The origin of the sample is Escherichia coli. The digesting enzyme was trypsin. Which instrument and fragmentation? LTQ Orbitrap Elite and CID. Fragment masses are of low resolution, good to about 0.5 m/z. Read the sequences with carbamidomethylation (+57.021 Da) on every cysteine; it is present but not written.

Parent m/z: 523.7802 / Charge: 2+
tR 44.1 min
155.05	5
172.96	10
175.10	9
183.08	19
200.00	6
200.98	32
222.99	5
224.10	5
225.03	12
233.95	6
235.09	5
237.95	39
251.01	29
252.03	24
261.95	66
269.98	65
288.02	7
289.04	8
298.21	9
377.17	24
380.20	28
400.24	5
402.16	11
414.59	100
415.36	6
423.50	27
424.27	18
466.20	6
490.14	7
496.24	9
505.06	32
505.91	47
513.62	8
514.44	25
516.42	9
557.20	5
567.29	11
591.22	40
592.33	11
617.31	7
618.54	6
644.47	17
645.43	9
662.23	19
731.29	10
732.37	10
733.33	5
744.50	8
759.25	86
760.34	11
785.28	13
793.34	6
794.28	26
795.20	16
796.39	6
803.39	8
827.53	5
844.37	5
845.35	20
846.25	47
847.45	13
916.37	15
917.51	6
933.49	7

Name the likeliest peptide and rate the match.
VTNDTEVIR (0.99)

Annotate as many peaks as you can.
a2 172.96, y1 175.10, b2-H2O 183.08, b2 200.98, y2-H2O 269.98, y2 288.02, b3-NH3 298.21, y4 516.42, y5 617.31, b7 759.25, b7 M+1 760.34, a8 844.37, y7 846.25, y7 M+1 847.45

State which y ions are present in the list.
y1, y2, y4, y5 and y7.

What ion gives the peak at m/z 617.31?
Ion y5 is the peak at m/z 617.31: the last 5 residues (TEVIR), charge 1+.